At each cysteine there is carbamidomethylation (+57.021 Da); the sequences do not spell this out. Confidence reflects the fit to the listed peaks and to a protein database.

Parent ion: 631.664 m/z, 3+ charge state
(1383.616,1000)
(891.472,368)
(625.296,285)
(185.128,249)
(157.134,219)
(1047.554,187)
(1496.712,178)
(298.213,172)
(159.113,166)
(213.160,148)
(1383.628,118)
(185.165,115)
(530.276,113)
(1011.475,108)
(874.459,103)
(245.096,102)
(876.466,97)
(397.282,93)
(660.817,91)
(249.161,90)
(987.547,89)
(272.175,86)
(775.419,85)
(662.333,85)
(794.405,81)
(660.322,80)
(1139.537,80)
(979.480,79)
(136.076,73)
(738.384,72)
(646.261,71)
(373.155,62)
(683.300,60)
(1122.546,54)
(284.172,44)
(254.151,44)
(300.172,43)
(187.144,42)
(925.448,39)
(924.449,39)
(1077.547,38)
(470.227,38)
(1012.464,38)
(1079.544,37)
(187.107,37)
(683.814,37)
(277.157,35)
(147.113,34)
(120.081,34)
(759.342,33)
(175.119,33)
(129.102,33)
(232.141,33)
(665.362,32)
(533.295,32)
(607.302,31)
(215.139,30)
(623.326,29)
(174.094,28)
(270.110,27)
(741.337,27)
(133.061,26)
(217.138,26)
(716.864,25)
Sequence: ALIVIPM[+15.9949]QSGEIPDEHK
Posterior probability: 99%
Modified residues: oxidation on M7; Elemental formula: C83H137N21O27S; Calculated mass: 1891.9713 Da; Bond coverage: 11 of 16
Assigned peaks: 147.113 [y1+] | 284.172 [y2+] | 625.296 [y5+] | 738.384 [y6+] | 924.449 [y8+] | 1011.475 [y9+] | 1139.537 [y10+] | 1383.616 [y12+] | 1496.712 [y13+] | 185.128 [b2+] | 298.213 [b3+] | 397.282 [b4+] | 129.102 [y1-H2O+] | 157.134 [a2+] | 185.165 [int(IV-CO)] | 213.160 [int(IV)] | 245.096 [int(PM[+15.9949])] | 373.155 [int(PM[+15.9949]Q)] | 925.448 [y8+ M+1]

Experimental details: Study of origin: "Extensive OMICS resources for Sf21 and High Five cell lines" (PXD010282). The study's record names Spodoptera frugiperda and Trichoplusia ni. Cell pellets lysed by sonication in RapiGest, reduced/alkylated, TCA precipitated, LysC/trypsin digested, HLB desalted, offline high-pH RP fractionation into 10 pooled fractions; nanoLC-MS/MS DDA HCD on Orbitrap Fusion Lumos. Sample conditions: strain: High Five; material: cells; extract: tryptic peptides, high pH reversed-phase prefractionated; method: MaxQuant Andromeda peak list, HCD FTMS. The protease here was trypsin. Fragment m/z values are singly charged equivalents where a charge could be assigned, and as recorded otherwise.